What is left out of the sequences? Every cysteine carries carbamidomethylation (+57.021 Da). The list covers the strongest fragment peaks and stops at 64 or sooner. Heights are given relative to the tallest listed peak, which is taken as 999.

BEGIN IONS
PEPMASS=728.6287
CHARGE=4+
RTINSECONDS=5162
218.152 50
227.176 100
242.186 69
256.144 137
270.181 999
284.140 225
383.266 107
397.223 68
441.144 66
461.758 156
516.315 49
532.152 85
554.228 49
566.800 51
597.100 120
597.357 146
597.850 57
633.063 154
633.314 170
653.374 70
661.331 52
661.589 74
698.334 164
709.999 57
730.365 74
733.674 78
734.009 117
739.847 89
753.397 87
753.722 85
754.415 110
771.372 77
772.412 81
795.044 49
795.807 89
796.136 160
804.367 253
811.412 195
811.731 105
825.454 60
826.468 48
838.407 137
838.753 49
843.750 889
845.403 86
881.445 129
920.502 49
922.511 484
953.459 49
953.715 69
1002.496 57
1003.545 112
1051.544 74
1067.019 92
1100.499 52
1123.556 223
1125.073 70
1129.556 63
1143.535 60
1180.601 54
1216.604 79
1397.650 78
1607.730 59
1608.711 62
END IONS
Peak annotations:
ion	m/z
y2+ +AK	218.15
y5+ +NAL	516.32
y6+ +H	653.37
y7+ +T	754.42
y8+ +A	825.45
y9+ +P	922.51
y9++	461.76
y10+ +E	1051.54
y11+ +E	1180.60
y13+ +GC	1397.65
y18++	1002.50
y19++ +E	1067.02
y20++ +L	1123.56
y21++ +W	1216.60
y21+++	811.41
y22+++ +P	843.75
y22++++	633.06
y23+++ +L	881.45
y23++++	661.33
b2+ +(carb)-LL	270.18
b3+ +L	383.27
b19+++	753.72
a2+	242.19
internal LL	227.18
internal PW-CO	256.14
internal PW	284.14
internal LPW	397.22
y22++++ M+1	633.31
Plausible peptides:
- (carb)-LLLPWLEARIHEGCEEPATHNALAK (0.99)
Monoisotopic mass: 2910.4810 Da
Mass error: +1.6 ppm
Explained intensity: 62%
Protein: Clathrin heavy chain 1 (CLTC, Q00610)
Protein positions: 857-881
Taxon: Homo sapiens
Residues the ladder does not order: L1-L2, A8-E12, G13-C14, N21-L23, A24-K25

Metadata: The sample was taken from Homo sapiens. Sample conditions: strain: U2OS; treatment: hydroxyurea; time: 24 h; extract: His10-SUMO-2 conjugate purification (denaturing). Peptides were generated by digestion with trypsin. Ion dissociation was performed by HCD.